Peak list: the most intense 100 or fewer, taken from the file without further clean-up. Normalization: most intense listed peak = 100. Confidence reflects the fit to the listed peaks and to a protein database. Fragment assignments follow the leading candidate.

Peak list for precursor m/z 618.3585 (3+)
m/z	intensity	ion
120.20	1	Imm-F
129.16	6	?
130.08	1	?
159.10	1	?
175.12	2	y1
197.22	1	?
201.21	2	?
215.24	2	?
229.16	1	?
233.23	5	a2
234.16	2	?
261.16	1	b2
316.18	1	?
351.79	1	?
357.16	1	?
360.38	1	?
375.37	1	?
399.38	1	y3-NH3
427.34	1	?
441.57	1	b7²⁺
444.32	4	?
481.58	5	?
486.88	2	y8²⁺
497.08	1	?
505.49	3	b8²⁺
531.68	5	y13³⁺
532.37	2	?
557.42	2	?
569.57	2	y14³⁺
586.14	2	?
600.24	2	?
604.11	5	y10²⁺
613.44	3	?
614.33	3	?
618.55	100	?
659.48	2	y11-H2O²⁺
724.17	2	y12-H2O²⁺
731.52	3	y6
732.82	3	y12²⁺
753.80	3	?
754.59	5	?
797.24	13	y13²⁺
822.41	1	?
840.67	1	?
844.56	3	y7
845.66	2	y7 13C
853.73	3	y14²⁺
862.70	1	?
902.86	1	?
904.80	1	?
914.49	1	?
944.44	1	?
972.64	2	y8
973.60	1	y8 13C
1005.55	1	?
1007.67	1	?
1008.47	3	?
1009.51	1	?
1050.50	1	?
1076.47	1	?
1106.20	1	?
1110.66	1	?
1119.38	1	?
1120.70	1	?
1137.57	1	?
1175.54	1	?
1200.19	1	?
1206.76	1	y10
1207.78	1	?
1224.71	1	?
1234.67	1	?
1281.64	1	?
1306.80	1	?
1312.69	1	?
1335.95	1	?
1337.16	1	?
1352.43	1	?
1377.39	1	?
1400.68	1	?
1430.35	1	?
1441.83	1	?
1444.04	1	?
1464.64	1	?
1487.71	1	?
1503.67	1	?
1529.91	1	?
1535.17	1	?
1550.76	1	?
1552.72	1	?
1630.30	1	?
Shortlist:
1) FLKEEPHKLDSLLKR, near certain
Modified residues: none
Chemical formula: C85H141N23O23
Precursor error: -1.8 ppm
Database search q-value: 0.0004
Residues whose order the peaks leave open: P6-H7, D10-K14

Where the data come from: The biological material was derived from Mus musculus. Conditions of this sample: strain: TX1072 female embryonic stem cell line or derived clone; material: embryonic stem cell nuclear extract; extract: anti-FLAG immunoprecipitation, on-bead digest. The enzyme used for digestion was trypsin. The measurements used Orbitrap Fusion as the mass spectrometer and HCD for fragmentation. Low-resolution MS/MS; allow 0.5 m/z on fragment masses.